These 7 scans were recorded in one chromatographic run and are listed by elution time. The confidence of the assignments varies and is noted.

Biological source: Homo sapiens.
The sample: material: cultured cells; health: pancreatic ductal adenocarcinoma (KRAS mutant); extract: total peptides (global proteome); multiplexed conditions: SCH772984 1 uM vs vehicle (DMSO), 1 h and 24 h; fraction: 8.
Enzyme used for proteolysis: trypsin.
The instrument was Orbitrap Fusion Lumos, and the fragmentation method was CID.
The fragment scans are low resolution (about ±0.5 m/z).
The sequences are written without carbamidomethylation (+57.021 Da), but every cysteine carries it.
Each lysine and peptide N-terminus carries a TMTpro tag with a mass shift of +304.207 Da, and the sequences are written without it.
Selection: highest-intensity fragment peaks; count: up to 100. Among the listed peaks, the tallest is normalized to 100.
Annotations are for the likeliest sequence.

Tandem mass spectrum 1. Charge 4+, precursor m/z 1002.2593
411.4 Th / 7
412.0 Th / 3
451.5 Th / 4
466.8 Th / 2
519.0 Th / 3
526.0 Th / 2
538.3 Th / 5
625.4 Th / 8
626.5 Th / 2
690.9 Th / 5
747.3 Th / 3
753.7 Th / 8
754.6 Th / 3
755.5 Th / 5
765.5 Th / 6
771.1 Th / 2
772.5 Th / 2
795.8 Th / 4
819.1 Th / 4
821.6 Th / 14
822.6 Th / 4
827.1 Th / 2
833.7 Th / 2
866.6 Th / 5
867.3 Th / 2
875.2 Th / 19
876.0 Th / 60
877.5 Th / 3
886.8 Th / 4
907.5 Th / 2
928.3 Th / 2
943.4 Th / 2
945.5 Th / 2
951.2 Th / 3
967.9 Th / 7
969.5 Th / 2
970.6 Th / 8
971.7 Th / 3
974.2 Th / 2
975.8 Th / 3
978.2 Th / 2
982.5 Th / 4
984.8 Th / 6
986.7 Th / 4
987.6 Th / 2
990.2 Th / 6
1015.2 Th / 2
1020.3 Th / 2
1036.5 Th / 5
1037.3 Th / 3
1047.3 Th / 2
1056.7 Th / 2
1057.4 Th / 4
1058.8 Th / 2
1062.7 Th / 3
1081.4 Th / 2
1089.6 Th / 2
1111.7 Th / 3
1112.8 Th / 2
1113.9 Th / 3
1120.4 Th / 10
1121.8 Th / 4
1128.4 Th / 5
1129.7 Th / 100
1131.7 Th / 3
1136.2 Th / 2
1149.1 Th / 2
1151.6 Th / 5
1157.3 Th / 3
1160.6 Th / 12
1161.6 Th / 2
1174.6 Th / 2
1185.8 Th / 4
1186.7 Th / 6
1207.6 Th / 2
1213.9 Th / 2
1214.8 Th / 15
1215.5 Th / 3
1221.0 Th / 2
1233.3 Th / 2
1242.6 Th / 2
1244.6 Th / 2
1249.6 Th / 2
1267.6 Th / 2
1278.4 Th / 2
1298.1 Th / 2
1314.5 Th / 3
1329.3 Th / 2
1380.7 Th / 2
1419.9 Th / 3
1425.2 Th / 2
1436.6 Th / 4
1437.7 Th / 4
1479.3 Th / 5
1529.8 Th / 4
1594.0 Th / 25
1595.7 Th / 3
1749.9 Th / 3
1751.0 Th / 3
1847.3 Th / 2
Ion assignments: 451.5 -> y1 +K; 538.3 -> y2 +S; 625.4 -> y3 +S; 821.6 -> y5 +PV; 1185.8 -> y19 2+; 765.5 -> b4; 866.6 -> b5 +T; 1151.6 -> b8 +GID; 1749.9 -> b13; 1120.4 -> y18-H2O 2+ or y18-NH3 2+; 626.5 -> y3 iso1; 822.6 -> y5 iso1; 1751.0 -> b13 iso1
Possible sequences:
* NCSVTGIDDLEQIPADTTDINHLETQPVSSK [99%]
Share of listed intensity explained: 13%
Cleavages seen: 9 of 30

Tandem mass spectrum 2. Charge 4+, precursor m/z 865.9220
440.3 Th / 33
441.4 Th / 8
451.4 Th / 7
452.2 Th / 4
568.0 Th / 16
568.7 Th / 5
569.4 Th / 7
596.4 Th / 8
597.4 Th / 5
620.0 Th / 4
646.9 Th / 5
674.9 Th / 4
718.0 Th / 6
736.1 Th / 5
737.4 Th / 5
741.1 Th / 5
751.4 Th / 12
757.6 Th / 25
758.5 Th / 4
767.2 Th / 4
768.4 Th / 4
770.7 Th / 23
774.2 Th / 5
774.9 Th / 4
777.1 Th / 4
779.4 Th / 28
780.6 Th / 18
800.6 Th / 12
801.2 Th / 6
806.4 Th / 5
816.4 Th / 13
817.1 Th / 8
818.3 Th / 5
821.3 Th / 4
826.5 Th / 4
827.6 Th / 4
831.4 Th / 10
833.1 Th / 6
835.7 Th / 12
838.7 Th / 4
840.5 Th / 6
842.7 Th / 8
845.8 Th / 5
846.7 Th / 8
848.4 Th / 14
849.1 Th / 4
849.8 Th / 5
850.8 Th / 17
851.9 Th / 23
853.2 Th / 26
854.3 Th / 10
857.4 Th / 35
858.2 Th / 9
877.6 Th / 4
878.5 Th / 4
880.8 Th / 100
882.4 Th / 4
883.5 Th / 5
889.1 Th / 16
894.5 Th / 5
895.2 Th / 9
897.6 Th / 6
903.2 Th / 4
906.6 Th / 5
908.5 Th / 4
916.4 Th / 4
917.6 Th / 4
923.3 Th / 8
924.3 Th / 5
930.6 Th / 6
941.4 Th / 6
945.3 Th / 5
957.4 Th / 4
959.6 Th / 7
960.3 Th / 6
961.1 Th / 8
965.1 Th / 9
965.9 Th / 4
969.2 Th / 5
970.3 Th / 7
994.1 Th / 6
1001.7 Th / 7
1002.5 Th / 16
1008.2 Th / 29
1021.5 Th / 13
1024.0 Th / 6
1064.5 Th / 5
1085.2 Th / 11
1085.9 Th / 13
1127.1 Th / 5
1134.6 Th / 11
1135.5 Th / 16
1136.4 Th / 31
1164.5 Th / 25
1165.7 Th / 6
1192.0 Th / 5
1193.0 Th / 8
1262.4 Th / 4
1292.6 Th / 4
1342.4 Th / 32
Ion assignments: 440.3 -> y4; 569.4 -> y5 +E; 779.4 -> y7 +PL; 908.5 -> y8 +E; 1134.6 -> y10 +PE; 568.0 -> y10 2+; 596.4 -> y11 2+ +G; 1292.6 -> y12 +T; 851.9 -> y16 2+; 880.8 -> b12 2+; 1085.2 -> b16 2+; 1135.5 -> b17 2+ +T; 1164.5 -> b18 2+ +G; 441.4 -> y4 iso1; 780.6 -> y7 iso1
Possible sequences:
* DDLLGLLHCEECPPSQTGPEEPLEPAPR [90%]
Share of listed intensity explained: 30%
Cleavages seen: 8 of 27

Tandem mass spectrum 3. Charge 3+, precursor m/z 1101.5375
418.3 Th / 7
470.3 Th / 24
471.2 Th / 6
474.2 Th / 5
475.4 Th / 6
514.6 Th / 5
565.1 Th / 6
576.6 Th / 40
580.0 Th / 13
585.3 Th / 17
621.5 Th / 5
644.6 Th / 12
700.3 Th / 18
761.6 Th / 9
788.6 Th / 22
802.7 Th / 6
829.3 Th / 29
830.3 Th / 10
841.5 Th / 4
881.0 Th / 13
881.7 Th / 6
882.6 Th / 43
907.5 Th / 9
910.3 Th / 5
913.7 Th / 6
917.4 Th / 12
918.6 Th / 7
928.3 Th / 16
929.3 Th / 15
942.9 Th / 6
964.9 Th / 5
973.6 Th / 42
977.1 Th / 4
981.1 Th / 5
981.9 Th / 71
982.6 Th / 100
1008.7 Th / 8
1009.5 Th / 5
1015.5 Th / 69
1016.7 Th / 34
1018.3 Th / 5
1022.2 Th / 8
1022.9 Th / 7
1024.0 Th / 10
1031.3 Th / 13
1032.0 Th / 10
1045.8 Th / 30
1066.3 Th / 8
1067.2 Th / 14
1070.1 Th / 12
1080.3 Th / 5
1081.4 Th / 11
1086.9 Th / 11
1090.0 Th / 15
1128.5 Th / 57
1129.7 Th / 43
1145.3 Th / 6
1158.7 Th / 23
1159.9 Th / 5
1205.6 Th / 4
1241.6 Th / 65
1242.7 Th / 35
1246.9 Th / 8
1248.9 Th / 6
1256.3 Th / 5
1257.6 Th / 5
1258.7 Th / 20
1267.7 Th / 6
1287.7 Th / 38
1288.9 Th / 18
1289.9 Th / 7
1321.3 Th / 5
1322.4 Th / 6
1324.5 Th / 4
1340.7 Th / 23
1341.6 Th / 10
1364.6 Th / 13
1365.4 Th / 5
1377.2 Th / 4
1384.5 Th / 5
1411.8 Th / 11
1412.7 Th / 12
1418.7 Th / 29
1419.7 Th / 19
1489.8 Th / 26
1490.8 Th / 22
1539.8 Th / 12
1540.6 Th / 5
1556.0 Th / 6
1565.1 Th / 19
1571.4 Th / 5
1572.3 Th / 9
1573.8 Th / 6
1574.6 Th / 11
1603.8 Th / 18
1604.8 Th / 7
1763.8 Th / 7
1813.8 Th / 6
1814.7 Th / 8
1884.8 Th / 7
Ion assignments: 470.3 -> y4; 585.3 -> y5 +D; 700.3 -> y6 +D; 829.3 -> y7 +E; 928.3 -> y8 +V; 1015.5 -> y9 +S; 1128.5 -> y10 +L; 1241.6 -> y11 +I; 621.5 -> y11 2+; 1340.7 -> y12 +V; 1411.8 -> y13 +A; 1539.8 -> y14 +Q; 1813.8 -> y16 +NC; 907.5 -> y16 2+; 1884.8 -> y17 +A; 942.9 -> y17 2+; 1008.7 -> y18 2+ +M; 1364.6 -> y24 2+; 418.3 -> b1 +L; 475.4 -> b2 +G; 576.6 -> b3 +T; 788.6 -> b5 +PD; 917.4 -> b6 +E; 1158.7 -> b8 +QL; 580.0 -> b8 2+; 1287.7 -> b9 +E; 644.6 -> b9 2+; 1418.7 -> b10 +M; 1489.8 -> b11 +A; 1603.8 -> b12 +N; 1763.8 -> b13 +C; 882.6 -> b13 2+; 981.9 -> b15 2+ +QA; 1032.0 -> b16 2+ +V; 1565.1 -> b26 2+; 761.6 -> y14-H2O 2+; 841.5 -> y15-H2O 2+; 471.2 -> y4 iso1; 830.3 -> y7 iso1; 918.6 -> b6 iso1; 1159.9 -> b8 iso1; 1242.7 -> y11 iso1; 1288.9 -> b9 iso1; 1341.6 -> y12 iso1; 1412.7 -> y13 iso1; 1419.7 -> b10 iso1; 1490.8 -> b11 iso1; 1540.6 -> y14 iso1; 1604.8 -> b12 iso1; 1814.7 -> y16 iso1
Possible sequences:
* LGTPDEQLEMANCQAVILSVEDDTGHR [99%]
Share of listed intensity explained: 62%
Cleavages seen: 22 of 26

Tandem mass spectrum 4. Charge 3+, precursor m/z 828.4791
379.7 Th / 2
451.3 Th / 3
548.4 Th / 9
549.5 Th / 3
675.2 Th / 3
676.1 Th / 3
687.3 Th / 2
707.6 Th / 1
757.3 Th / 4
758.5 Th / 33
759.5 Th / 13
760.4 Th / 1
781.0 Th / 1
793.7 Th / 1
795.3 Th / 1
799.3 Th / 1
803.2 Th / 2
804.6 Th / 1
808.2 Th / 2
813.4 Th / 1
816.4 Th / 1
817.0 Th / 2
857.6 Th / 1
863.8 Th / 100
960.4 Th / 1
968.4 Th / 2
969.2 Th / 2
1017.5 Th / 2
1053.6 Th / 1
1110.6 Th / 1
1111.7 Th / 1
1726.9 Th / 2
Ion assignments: 451.3 -> y1 +K; 548.4 -> y2 +P; 758.5 -> y4 +PL; 379.7 -> y4 2+; 857.6 -> y5 +V; 687.3 -> y10 2+; 1053.6 -> b6; 1110.6 -> b7 +G; 675.2 -> b10 2+ +PAA; 757.3 -> b11 2+ +Y; 863.8 -> b13 2+ +NV; 968.4 -> b15 2+ +PL; 549.5 -> y2 iso1; 759.5 -> y4 iso1
Possible sequences:
* LFEM(ox)VLGPAAYNVPLPK [90%]
Share of listed intensity explained: 87%
Cleavages seen: 8 of 16

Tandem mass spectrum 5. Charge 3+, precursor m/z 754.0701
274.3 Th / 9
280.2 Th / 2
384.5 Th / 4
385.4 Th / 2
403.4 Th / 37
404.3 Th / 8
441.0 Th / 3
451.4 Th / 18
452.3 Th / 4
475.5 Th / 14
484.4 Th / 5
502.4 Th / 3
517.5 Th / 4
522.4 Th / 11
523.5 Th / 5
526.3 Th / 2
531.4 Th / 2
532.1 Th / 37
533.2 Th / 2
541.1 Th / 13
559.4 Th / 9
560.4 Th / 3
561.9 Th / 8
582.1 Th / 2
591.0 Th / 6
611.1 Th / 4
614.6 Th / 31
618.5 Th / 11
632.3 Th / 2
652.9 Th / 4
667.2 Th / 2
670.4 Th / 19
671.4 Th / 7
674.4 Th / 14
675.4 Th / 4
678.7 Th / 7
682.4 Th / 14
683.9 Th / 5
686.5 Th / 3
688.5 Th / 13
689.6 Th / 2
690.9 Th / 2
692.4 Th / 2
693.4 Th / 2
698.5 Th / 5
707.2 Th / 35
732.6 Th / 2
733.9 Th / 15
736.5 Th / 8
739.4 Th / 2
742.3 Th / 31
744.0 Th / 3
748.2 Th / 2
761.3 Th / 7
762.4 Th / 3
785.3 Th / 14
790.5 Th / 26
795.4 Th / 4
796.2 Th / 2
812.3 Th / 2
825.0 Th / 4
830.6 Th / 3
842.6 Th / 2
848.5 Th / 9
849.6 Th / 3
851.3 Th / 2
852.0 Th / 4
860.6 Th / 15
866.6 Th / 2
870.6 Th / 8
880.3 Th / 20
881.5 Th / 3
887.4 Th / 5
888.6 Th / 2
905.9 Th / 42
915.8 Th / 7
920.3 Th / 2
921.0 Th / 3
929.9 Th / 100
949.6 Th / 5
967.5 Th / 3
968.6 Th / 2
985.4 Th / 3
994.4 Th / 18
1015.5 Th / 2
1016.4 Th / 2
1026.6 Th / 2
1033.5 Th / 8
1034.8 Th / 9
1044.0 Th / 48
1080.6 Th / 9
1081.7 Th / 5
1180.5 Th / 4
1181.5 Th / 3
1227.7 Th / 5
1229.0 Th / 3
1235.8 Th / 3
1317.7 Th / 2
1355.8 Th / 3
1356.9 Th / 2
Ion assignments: 274.3 -> y2 +VR; 403.4 -> y3 +E; 502.4 -> y4 +V; 559.4 -> y5 +G; 674.4 -> y6 +D; 761.3 -> y7 +S; 848.5 -> y8 +S; 1033.5 -> y10 +QG; 517.5 -> y10 2+; 1180.5 -> y11 +F; 591.0 -> y11 2+; 670.4 -> b3 +FAF; 967.5 -> b6 +PLS; 1080.6 -> b7 +L; 541.1 -> b7 2+; 1227.7 -> b8 +F; 614.6 -> b8 2+; 1355.8 -> b9 +Q; 707.2 -> b10 2+ +G; 929.9 -> b15 2+; 994.4 -> b16 2+ +E; 1044.0 -> b17 2+ +V; 860.6 -> y16-H2O 2+; 949.6 -> b6-H2O; 785.3 -> b12-H2O 2+; 1034.8 -> b17-H2O 2+; 880.3 -> b14 2+ or b5; 404.3 -> y3 iso1; 560.4 -> y5 iso1; 671.4 -> b3 iso1; 675.4 -> y6 iso1; 762.4 -> y7 iso1; 849.6 -> y8 iso1; 968.6 -> b6 iso1; 1081.7 -> b7 iso1; 1181.5 -> y11 iso1; 1356.9 -> b9 iso1
Possible sequences:
* FAFPLSLFQGSSDGVEVR [99%]
Share of listed intensity explained: 55%
Cleavages seen: 13 of 17

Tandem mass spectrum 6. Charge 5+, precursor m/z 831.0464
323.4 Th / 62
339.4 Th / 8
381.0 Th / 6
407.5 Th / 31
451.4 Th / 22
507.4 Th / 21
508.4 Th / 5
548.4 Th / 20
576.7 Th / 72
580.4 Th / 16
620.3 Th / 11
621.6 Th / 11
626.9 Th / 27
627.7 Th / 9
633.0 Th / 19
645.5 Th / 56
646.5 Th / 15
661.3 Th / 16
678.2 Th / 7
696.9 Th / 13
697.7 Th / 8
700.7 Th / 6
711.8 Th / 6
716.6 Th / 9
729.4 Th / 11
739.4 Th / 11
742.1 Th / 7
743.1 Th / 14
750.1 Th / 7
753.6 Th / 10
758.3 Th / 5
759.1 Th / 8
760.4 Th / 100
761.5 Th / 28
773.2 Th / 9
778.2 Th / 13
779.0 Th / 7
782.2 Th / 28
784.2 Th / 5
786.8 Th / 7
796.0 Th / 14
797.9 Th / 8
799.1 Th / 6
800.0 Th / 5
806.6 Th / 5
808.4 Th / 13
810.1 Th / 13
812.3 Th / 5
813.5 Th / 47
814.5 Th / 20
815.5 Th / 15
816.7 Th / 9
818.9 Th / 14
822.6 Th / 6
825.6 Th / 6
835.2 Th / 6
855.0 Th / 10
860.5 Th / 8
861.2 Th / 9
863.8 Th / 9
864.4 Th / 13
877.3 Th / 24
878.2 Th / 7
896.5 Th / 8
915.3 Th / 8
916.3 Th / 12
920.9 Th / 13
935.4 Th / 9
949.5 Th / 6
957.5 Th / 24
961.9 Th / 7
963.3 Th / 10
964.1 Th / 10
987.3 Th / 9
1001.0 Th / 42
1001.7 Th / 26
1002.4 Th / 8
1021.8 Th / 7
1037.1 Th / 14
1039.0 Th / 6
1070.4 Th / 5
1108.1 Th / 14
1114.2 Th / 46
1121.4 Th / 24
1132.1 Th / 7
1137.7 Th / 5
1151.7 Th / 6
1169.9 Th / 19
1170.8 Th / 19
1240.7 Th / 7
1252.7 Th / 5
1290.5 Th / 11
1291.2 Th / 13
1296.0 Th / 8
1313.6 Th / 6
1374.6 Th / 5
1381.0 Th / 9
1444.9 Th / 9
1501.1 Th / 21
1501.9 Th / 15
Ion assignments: 451.4 -> y1 +K; 548.4 -> y2 +P; 645.5 -> y3 +P; 323.4 -> y3 2+; 716.6 -> y4 +A; 813.5 -> y5 +P; 407.5 -> y5 2+; 1151.7 -> y8 +PQL; 576.7 -> y8 2+; 633.0 -> y9 2+ +I; 753.6 -> y11 2+ +LQ; 782.2 -> y12 2+ +G; 661.3 -> b4; 760.4 -> b5 +V; 646.5 -> y3 iso1; 761.5 -> b5 iso1; 814.5 -> y5 iso1
Possible sequences:
* AGEVVPPAMYQFSQYVCQQTGLQIPQLPAPPK [90%]
Share of listed intensity explained: 38%
Cleavages seen: 11 of 31

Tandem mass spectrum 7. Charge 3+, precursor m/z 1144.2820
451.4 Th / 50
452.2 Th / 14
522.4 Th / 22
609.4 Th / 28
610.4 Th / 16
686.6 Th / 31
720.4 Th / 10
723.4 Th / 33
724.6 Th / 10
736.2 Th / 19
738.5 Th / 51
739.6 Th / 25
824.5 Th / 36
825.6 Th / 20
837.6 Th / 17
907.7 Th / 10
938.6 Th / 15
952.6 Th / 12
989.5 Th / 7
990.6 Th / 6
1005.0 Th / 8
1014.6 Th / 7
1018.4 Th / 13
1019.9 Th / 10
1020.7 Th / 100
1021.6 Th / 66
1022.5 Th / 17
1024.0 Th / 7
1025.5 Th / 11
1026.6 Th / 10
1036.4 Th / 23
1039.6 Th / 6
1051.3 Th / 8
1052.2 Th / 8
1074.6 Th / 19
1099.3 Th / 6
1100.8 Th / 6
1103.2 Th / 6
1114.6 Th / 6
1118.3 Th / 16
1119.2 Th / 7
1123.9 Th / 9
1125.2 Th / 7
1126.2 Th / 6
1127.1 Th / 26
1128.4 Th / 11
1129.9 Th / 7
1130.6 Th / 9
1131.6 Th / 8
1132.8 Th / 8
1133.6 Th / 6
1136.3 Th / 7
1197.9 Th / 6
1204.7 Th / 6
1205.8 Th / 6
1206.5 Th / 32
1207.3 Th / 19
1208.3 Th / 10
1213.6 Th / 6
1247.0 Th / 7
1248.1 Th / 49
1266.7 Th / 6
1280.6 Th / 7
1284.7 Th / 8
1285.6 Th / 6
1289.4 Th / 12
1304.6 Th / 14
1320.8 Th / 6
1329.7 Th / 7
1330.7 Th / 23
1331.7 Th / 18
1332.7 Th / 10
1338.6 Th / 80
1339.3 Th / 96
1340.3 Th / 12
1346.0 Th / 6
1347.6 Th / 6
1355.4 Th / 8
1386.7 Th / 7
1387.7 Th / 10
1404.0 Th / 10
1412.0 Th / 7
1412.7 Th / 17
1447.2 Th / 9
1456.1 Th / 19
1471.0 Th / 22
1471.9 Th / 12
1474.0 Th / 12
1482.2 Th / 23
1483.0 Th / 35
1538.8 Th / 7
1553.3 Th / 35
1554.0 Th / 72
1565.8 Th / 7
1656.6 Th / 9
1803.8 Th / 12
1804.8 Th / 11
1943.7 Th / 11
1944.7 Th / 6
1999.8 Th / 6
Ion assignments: 451.4 -> y1 +K; 522.4 -> y2 +A; 609.4 -> y3 +S; 738.5 -> y4 +E; 837.6 -> y5 +V; 938.6 -> y6 +T; 1025.5 -> y7 +S; 1284.7 -> y9 +MQ; 1051.3 -> y17 2+; 1100.8 -> y18 2+ +V; 1206.5 -> y21 2+ +PGG; 1304.6 -> y23 2+ +PV; 723.4 -> b4; 824.5 -> b5 +T; 1020.7 -> b7 +PV; 1330.7 -> b11; 1387.7 -> b12 +G; 1412.0 -> b25 2+; 720.4 -> y4-H2O; 1266.7 -> y9-H2O; 907.7 -> b16-H2O 2+; 1130.6 -> b20-H2O 2+; 452.2 -> y1 iso1; 724.6 -> b4 iso1; 739.6 -> y4 iso1; 825.6 -> b5 iso1; 1021.6 -> b7 iso1; 1285.6 -> y9 iso1; 1331.7 -> b11 iso1
Possible sequences:
* ASFITPVPGGVGPM(ox)TVAMLMQSTVESAK [55%]
* ASFITPVPGGVGPMTVAM(ox)LMQSTVESAK [40%]
The peaks do not settle the modification site.